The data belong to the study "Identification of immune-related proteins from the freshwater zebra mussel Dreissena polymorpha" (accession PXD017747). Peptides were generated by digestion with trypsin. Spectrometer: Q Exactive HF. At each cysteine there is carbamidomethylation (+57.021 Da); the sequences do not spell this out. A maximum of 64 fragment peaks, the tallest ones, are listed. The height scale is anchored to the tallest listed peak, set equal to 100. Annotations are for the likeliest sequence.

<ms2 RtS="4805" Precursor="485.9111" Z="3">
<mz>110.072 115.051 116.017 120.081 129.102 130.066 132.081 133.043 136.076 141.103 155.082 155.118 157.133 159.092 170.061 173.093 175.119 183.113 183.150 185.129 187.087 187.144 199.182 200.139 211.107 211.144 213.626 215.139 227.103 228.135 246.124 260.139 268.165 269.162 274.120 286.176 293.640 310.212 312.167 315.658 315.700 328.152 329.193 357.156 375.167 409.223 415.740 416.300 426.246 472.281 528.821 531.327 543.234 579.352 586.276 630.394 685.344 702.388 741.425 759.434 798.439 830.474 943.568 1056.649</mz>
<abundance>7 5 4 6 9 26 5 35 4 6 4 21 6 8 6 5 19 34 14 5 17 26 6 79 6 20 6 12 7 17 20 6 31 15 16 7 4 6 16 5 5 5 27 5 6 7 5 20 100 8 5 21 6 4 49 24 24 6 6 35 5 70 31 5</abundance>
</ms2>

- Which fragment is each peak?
  175.119	y1
329.193	y3
426.246	y4
213.626	y4^2+
586.276	y5
293.640	y5^2+
685.344	y6
798.439	y7
274.120	b2
375.167	b3
312.167	y3-NH3
409.223	y4-NH3
357.156	b3-H2O
543.234	b4-H2O
246.124	a2
310.212	int. PLV
133.043	imm(C(cam))
159.092	imm(W)

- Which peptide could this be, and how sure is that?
  SWTWPLVCPPGR (very strong, 99%)

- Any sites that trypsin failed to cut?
  It has none.